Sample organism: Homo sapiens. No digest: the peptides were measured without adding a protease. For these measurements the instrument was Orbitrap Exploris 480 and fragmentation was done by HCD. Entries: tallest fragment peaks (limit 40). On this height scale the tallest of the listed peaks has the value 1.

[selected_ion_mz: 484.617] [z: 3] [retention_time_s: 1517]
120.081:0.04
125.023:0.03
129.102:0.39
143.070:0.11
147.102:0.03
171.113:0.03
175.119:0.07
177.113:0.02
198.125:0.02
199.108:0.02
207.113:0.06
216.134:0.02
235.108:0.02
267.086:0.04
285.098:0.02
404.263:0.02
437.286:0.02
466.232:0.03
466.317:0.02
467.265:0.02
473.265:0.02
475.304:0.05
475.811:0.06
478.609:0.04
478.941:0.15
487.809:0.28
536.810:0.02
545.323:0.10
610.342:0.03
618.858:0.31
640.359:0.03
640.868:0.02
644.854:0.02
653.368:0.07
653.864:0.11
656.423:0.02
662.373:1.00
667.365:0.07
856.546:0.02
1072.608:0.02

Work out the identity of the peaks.
175.119: y1 +R, 404.263: y3 +KT, 437.286: y7²⁺, 487.809: y8²⁺ +T, 545.323: y9²⁺ +D, 618.858: y10²⁺ +F, 662.373: y11²⁺ +S, 216.134: b2 +KS, 656.423: y5-NH3, 856.546: y7-NH3, 1072.608: y9-NH3, 536.810: y9-NH3²⁺, 610.342: y10-NH3²⁺, 653.368: y11-H2O²⁺, 653.864: y11-NH3²⁺, 198.125: b2-H2O, 199.108: b2-NH3, 478.609: prec-H2O³⁺, 478.941: prec-NH3³⁺, 207.113: internal SF-CO, 235.108: internal SF, 120.081: imm F

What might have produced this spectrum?
KSFDTSLIRKTR - 99%

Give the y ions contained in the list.
y1, y3, y7, y8, y9, y10 and y11.

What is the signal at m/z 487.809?
Assignment for m/z 487.809: y8²⁺, i.e. the last 8 residues (TSLIRKTR), charge 2+.

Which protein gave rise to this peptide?
Renin receptor (ATP6AP2, O75787), residues 267 to 278.